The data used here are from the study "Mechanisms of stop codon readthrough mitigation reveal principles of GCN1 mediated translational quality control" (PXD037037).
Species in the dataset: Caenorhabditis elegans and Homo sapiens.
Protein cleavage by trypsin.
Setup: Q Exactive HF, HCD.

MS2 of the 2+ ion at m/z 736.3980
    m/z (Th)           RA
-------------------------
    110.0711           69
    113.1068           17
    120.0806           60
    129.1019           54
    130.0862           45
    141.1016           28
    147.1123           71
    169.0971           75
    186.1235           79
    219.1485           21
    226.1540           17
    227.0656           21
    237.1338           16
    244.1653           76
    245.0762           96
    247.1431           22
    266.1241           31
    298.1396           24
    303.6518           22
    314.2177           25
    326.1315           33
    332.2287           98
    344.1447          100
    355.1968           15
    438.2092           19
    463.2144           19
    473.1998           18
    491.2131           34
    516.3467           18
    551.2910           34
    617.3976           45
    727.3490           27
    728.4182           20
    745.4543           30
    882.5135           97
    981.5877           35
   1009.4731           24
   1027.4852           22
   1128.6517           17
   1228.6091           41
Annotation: 147.11 [y1] | 332.23 [y2] | 516.35 [y4] | 617.40 [y5] | 745.45 [y6] | 882.51 [y7] | 981.59 [y8] | 1128.65 [y9] | 245.08 [b2] | 344.14 [b3] | 491.21 [b4] | 1027.49 [b9] | 129.10 [y1-H2O] | 130.09 [y1-NH3] | 314.22 [y2-H2O] | 227.07 [b2-H2O] | 326.13 [b3-H2O] | 473.20 [b4-H2O] | 1009.47 [b9-H2O] | 463.21 [a4] | 219.15 [internal VF-CO] | 237.13 [internal VH] | 247.14 [internal VF] | 266.12 [internal HQ] | 438.21 [internal HQTA] | 110.07 [Imm-H] | 120.08 [Imm-F]
Candidate sequences:
1. EDVFVHQTAIK[Carbamidomethyl]K, probability 90%
PTMs: carbamidomethylation on K11 | Molecular formula: C66H106N18O20 | Monoisotopic mass: 1470.7831 Da | Mass error: -1.1 ppm | Matched intensity: 70% | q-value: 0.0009 | Neutral mass: 1470.781 Da